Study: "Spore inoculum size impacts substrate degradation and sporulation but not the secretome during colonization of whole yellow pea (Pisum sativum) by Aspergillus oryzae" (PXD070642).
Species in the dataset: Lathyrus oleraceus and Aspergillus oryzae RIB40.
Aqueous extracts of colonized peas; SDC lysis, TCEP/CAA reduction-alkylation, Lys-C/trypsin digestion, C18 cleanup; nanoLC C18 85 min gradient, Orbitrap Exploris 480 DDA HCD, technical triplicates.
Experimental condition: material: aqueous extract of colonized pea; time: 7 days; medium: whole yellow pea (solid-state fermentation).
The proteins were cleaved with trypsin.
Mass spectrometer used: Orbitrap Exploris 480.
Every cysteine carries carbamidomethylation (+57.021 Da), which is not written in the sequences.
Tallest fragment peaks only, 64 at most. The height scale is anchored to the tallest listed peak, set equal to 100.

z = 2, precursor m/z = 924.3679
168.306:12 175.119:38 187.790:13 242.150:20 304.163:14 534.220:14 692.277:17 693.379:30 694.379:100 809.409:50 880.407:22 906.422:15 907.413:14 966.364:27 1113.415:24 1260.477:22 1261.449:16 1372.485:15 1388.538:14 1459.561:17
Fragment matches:
mz,ion
175.119,y1
966.364,y8
1113.415,y9
1260.477,y10
242.150,b2
692.277,y6
1459.561,y12
1388.538,y11
534.220,y4
304.163,y2
Top hit: LQM[Oxidation]AQFM[Oxidation]NCGTDDER
Certainty: secure, 99%
Could also be: none close
Mods: oxidation on M3 and oxidation on M7
Precursor error: -3.9 ppm
Share of listed intensity explained: 42%
Bond coverage: 10 of 14
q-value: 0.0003
Taxon: Aspergillus oryzae
Measured neutral mass: 1846.721 Da